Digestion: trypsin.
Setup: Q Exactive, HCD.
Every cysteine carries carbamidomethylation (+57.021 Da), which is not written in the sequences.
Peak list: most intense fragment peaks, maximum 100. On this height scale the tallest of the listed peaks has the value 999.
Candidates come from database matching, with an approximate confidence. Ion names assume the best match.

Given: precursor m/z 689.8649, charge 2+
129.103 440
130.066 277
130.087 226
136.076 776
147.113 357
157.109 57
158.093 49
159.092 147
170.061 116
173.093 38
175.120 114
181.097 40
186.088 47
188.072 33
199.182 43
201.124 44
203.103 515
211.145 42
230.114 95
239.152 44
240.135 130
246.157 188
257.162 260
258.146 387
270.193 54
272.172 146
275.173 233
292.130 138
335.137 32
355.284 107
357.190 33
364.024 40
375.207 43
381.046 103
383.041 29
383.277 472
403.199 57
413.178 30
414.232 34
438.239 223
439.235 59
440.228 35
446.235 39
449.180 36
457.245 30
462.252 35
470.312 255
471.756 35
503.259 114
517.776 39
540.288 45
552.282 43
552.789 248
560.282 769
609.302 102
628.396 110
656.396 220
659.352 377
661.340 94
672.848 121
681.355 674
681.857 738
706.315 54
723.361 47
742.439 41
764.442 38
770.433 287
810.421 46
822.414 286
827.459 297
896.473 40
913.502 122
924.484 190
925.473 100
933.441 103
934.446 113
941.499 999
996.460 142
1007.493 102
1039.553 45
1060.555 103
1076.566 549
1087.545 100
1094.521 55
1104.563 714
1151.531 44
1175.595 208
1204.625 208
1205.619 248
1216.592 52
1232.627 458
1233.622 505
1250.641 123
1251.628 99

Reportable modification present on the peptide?
No, none to report.

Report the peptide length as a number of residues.
It has 11 residues.

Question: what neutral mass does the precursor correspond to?
Subtract 1.00728 from the m/z and multiply the result by 2: 1377.715 Da.

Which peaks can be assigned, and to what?
941.499 b8, 136.076 imm(Y), 681.857 precursor-NH3^2+ M+1, 1104.563 b9, 681.355 precursor-NH3^2+, 1076.566 a9, 1233.622 b10 M+1, 383.277 b3, 1232.627 b10, 129.103 y1-H2O, 258.146 y2-NH3, 147.113 y1, 827.459 b7, 770.433 b6, 257.162 y2-H2O, 470.312 b4, 552.789 b9^2+, 1205.619 y10-H2O M+1, 275.173 y2, 130.087 y1-NH3, 438.239 y3, 656.396 b5, 1204.625 y10-H2O, 924.484 b8-NH3, 159.092 imm(W), 996.460 y8, 292.130 internal YQ, 913.502 a8, 628.396 a5, 355.284 a3, 609.302 y5, 1087.545 b9-NH3, 706.315 y6-NH3, 270.193 b2, 810.421 b7-NH3, 201.124 internal IS, 552.282 y4, 742.439 a6, 449.180 internal NGNY, 462.252 b8-H2O^2+, 414.232 b7^2+, 335.137 internal GNY

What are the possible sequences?
RLISWNGNYQK (confident)

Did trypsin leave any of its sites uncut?
Yes; the enzyme missed 1, after R1.